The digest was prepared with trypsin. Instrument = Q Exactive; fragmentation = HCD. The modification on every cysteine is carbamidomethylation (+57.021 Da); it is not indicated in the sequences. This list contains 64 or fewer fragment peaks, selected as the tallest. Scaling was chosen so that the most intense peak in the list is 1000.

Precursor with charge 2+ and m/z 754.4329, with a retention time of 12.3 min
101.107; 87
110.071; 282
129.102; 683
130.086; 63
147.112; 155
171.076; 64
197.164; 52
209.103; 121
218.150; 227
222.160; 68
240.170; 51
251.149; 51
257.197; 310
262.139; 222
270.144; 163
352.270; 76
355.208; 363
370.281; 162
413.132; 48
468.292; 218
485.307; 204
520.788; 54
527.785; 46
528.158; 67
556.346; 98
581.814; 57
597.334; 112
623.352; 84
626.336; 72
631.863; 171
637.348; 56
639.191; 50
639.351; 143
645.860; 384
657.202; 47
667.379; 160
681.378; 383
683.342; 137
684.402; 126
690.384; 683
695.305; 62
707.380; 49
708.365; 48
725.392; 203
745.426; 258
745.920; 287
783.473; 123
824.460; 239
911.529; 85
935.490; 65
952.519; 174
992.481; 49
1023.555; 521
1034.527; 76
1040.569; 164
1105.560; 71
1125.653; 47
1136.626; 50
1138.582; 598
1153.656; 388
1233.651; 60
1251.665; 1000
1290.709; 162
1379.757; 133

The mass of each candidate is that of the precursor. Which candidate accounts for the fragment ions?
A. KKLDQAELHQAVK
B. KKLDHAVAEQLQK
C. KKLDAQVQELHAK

KKLDAQVQELHAK (C). Matched b and y ion counts: 13 for A, 11 for B and 27 for C.

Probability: 0.99
Marked peaks: 147.112 (y1), 218.150 (y2), 355.208 (y3), 468.292 (y4), 597.334 (y5), 725.392 (y6), 824.460 (y7), 952.519 (y8), 1023.555 (y9), 1138.582 (y10), 1251.665 (y11), 626.336 (y11^2), 1379.757 (y12), 690.384 (y12^2), 257.197 (b2), 370.281 (b3), 485.307 (b4), 556.346 (b5), 684.402 (b6), 783.473 (b7), 911.529 (b8), 1040.569 (b9), 520.788 (b9^2), 1153.656 (b10), 1290.709 (b11), 645.860 (b11^2), 681.378 (b12^2), 129.102 (y1-H2O), 130.086 (y1-NH3), 707.380 (y6-H2O), 708.365 (y6-NH3), 935.490 (y8-NH3), 1233.651 (y11-H2O), 240.170 (b2-NH3), 352.270 (b3-H2O), 667.379 (b6-NH3), 1136.626 (b10-NH3), 637.348 (b11-NH3^2), 101.107 (a1), 1125.653 (a10), 745.426 (p-H2O^2), 745.920 (p-NH3^2), 209.103 (int. HA), 251.149 (int. LH), 110.071 (H immonium)